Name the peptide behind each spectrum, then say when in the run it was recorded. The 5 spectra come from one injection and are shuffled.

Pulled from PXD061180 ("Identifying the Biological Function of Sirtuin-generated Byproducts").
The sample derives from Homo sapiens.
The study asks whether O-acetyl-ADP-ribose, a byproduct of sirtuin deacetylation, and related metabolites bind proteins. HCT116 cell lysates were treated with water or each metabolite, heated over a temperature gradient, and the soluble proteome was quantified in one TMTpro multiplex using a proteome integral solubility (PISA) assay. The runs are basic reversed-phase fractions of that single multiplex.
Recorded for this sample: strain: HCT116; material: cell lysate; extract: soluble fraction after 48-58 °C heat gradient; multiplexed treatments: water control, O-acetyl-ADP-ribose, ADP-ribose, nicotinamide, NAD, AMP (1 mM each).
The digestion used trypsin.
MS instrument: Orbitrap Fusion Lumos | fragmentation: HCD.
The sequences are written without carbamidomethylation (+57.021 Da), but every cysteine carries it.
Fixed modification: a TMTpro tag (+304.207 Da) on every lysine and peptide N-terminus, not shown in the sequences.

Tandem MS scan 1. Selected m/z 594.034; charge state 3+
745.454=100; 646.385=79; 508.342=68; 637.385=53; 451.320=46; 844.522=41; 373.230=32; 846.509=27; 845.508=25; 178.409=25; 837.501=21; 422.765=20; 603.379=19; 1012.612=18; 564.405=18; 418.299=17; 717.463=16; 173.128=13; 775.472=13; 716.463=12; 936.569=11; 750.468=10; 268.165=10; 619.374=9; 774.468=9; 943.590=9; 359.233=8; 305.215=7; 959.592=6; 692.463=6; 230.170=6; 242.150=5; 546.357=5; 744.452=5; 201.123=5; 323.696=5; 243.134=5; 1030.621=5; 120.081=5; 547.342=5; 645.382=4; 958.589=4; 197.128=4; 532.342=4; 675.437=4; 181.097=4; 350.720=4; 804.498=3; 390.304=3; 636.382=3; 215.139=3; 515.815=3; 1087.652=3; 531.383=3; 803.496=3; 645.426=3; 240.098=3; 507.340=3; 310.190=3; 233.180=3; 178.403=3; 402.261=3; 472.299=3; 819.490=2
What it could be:
1) LGGNVVVSLEGK: 0.99
Assignments: b5 (745.45); b4 (646.39); y2 (508.34); y3 (637.39); y1 (451.32); b6 (844.52); y5 (837.50); b8-18 (1012.61); b1 (418.30); a5 (717.46); internal SL-28 (173.13); y6 (936.57); y4 (750.47); y3-18 (619.37); b7 (943.59); intact tag (305.22); internal SL (201.12); internal LE (243.13); b8 (1030.62); b3 (532.34); a1 (390.30); internal LE-28 (215.14); y3-18^2 (310.19); y5-18 (819.49)
RT (min): 63.5

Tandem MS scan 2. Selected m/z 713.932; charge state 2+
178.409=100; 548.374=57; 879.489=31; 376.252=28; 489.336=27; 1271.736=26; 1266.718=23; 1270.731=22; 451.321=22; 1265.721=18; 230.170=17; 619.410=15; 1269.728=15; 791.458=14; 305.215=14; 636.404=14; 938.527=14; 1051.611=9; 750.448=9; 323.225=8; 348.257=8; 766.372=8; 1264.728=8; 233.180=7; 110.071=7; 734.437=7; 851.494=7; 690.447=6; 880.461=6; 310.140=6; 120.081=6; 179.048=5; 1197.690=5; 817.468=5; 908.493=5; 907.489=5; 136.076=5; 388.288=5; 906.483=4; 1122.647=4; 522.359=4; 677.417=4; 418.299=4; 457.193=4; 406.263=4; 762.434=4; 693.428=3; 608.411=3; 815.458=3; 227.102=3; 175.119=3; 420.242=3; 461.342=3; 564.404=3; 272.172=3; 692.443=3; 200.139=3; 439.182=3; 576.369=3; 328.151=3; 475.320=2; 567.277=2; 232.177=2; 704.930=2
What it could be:
1) ALFGGEPK: 0.99
Assignments: y2 (548.37); b6 (879.49); b1 (376.25); b2 (489.34); y1 (451.32); y5 (791.46); intact tag (305.22); b3 (636.40); y6 (938.53); y7 (1051.61); b5 (750.45); a1 (348.26); y4 (734.44); a6 (851.49); imm(F) (120.08); y3 (677.42); b4 (693.43); a3 (608.41); a2 (461.34); precursor-18^2 (704.93)
RT (min): 37.2

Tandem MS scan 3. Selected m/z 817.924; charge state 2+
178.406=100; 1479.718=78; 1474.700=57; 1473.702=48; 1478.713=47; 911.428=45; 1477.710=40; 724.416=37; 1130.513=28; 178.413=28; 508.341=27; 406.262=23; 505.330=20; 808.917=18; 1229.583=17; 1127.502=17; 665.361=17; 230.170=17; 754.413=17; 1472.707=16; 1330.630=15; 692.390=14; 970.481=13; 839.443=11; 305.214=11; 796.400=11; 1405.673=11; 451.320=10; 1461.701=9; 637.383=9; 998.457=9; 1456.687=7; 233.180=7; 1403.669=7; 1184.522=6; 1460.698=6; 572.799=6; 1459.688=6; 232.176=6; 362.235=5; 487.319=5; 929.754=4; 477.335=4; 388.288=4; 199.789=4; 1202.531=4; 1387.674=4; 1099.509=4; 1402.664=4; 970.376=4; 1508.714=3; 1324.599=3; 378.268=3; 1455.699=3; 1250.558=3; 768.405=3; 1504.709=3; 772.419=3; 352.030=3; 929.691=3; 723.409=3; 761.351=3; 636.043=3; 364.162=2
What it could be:
1) TVCMDSEGK: 0.99
Assignments: b5 (911.43); y4 (724.42); y7 (1130.51); y2 (508.34); b1 (406.26); b2 (505.33); precursor-18^2 (808.92); y8 (1229.58); b7 (1127.50); b3 (665.36); y6 (970.48); y5 (839.44); intact tag (305.21); b4 (796.40); y1 (451.32); y3 (637.38); b6 (998.46); b8 (1184.52); b2-18 (487.32); a2 (477.34); a7 (1099.51); a1 (378.27); a4 (768.41)
RT (min): 16.1

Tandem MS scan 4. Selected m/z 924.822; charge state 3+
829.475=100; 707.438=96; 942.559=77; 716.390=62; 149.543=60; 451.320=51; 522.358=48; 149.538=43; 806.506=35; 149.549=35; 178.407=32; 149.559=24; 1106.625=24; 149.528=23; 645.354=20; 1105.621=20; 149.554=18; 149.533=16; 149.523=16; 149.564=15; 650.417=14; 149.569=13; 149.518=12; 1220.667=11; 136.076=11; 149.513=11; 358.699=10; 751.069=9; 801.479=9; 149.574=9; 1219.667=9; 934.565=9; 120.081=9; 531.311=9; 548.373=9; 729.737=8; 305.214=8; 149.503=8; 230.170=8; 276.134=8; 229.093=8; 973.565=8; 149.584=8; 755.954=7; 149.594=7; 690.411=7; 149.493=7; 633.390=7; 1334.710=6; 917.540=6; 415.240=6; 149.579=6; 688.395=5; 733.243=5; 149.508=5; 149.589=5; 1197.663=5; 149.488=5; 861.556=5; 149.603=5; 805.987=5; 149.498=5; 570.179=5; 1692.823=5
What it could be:
1) PENAIIYNNNEDFQVGQAK: 0.99
Assignments: b5 (829.48); y4 (707.44); b6 (942.56); b4 (716.39); y1 (451.32); y2 (522.36); y5 (806.51); b7 isotope (1106.63); b3 (645.35); b7 (1105.62); y3 (650.42); b8 isotope (1220.67); imm(Y) (136.08); a5 (801.48); b8 (1219.67); y6 (934.57); imm(F) (120.08); b2 (531.31); intact tag (305.21); internal FQ (276.13); internal NN (229.09); y4-17 (690.41); y3-17 (633.39); y6-17 (917.54); a4 (688.40)
RT (min): 49.5

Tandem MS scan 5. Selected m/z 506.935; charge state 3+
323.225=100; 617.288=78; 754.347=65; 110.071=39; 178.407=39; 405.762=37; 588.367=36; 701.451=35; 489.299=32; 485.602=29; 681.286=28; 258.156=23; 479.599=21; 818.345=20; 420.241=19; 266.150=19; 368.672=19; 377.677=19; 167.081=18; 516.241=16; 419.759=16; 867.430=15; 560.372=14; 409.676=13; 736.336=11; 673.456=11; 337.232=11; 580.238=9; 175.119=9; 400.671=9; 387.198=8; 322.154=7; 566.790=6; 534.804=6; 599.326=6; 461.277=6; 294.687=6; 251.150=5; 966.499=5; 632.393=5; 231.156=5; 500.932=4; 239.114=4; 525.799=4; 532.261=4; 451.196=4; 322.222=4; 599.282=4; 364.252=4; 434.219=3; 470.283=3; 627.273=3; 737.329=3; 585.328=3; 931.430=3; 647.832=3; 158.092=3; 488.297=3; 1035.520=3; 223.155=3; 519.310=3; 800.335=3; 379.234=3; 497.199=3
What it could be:
1) PSVLHTEEM(+15.99)R: 0.99
Assignments: y5-64 (617.29); y6-64 (754.35); imm(H) (110.07); b3 (588.37); b4 (701.45); b2 (489.30); precursor-64^3 (485.60); y5 (681.29); y2-64 (258.16); y6 (818.35); y6-64^2 (377.68); y4-64 (516.24); b5^2 (419.76); y7-64 (867.43); a3 (560.37); y6^2 (409.68); a4 (673.46); y4 (580.24); y1 (175.12); y6-18^2 (400.67); y3-64 (387.20); y2 (322.15); b7^2 (534.80); b8^2 (599.33); b6-18^2 (461.28); y8-64 (966.50); precursor-18^3 (500.93); b7-18^2 (525.80); y3 (451.20); b6^2 (470.28); y7 (931.43); y1-17 (158.09); y6-18 (800.34); internal HTEE (497.20)
RT (min): 9.2